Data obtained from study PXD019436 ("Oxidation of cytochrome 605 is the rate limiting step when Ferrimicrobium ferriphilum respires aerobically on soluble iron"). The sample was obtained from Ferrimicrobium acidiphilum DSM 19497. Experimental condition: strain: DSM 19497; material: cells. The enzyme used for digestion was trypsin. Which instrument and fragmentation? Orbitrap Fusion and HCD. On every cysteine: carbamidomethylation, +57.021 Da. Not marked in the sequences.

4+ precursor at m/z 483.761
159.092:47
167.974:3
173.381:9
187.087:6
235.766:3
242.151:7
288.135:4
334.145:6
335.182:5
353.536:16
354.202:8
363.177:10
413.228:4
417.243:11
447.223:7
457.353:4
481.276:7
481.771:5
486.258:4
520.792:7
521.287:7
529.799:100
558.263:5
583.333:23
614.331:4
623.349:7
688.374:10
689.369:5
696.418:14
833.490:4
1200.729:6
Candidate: LQLGEFWPGAHLGLTHR
Posterior probability: 99%
Formula: C90H134N26O22; Calculated mass: 1931.0166 Da; Explained intensity: 78%; Bond coverage: 8 of 16; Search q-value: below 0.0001; Measured neutral mass: 1931.015 Da
Fragment ions: 413.228 is y3, 583.333 is y5, 696.418 is y6, 833.490 is y7, 417.243 is y7²⁺, 481.276 is y9²⁺, 529.799 is y10²⁺, 353.536 is y10³⁺, 242.151 is b2, 688.374 is b6, 520.792 is y10-H2O²⁺, 521.287 is y10-NH3²⁺, 614.331 is y11-NH3²⁺, 363.177 is internal PGAH, 447.223 is internal LGEF, 159.092 is imm. W